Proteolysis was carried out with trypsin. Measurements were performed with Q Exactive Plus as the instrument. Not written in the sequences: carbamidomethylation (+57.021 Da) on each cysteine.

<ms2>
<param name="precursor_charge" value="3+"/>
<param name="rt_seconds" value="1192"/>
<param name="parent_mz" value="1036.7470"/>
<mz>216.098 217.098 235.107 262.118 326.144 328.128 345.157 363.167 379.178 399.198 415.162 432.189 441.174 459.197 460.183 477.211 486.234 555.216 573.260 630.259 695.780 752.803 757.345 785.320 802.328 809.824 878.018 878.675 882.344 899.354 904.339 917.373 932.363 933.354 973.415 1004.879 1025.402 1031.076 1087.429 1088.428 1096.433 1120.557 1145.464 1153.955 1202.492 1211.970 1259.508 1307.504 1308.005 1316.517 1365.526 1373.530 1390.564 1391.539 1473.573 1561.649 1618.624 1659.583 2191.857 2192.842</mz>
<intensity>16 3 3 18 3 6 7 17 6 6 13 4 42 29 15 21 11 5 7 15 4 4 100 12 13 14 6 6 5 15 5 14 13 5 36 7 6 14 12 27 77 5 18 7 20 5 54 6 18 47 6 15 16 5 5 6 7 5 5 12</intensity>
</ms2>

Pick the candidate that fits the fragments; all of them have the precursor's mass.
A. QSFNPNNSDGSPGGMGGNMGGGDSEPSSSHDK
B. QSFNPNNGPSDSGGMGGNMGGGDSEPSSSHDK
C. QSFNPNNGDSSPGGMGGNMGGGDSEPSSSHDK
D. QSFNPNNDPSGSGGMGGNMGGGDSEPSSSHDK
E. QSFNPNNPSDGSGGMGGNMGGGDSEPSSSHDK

D, which is QSFNPNNDPSGSGGMGGNMGGGDSEPSSSHDK.

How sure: 99%
Fragment annotation:
mz,ion
399.20,y3
486.23,y4
573.26,y5
757.35,y7
379.18,y7++
973.42,y9
1088.43,y10
1145.46,y11
1202.49,y12
1259.51,y13
630.26,y13++
1390.56,y14
695.78,y14++
752.80,y15++
1618.62,y17
809.82,y17++
932.36,y20++
2191.86,y24
1096.43,y24++
1153.96,y25++
1316.52,y28++
1373.53,y29++
216.10,b2
363.17,b3
477.21,b4
917.37,b8
235.11,y4-NH3++
1087.43,y24-H2O++
1307.50,y28-H2O++
1308.01,y28-NH3++
345.16,b3-H2O
459.20,b4-H2O
460.18,b4-NH3
785.32,b7-NH3
899.35,b8-H2O
1473.57,b15-NH3
1031.08,p-NH3+++
262.12,internal FN
326.14,internal NPN
441.17,internal PNND
2192.84,y24 M+1